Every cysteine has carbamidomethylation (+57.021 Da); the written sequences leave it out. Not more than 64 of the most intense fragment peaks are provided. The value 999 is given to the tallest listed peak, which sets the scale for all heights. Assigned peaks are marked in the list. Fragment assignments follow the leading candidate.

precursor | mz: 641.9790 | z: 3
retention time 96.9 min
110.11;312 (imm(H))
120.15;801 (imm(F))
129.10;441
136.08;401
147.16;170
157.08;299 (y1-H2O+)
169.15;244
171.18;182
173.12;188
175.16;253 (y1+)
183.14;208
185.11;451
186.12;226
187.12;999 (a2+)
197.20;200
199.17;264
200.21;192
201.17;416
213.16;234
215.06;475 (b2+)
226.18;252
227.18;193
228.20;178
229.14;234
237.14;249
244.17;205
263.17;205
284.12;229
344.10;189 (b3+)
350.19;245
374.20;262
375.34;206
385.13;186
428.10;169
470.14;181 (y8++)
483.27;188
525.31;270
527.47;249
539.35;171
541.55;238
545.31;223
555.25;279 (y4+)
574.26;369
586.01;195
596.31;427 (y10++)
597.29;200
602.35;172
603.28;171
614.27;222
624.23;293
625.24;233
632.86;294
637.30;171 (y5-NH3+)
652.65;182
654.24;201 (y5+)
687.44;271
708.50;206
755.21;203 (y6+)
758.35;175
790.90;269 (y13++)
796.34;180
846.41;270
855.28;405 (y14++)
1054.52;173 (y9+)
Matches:
* DVEFELHDALTVHENR | near certain
Elemental formula: C83H126N24O29 | Monoisotopic mass: 1922.9123 Da | Intensity explained: 33% | Cleavages seen: 9 of 15 | From protein: Uncharacterized protein (SPN3US_0212, G5DEV5) | Residues whose order the peaks leave open: D1-V2, F4-L6, A9-L10, H13-N15

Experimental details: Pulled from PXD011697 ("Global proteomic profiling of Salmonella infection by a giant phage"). The sample comes from Salmonella phage SPN3US. Sample conditions: material: cells; medium: M9CA medium with glucose. Peptides were produced with trypsin as the protease. Analysis was carried out on Orbitrap Fusion Lumos. Expect fragment mass errors of up to 0.5 m/z.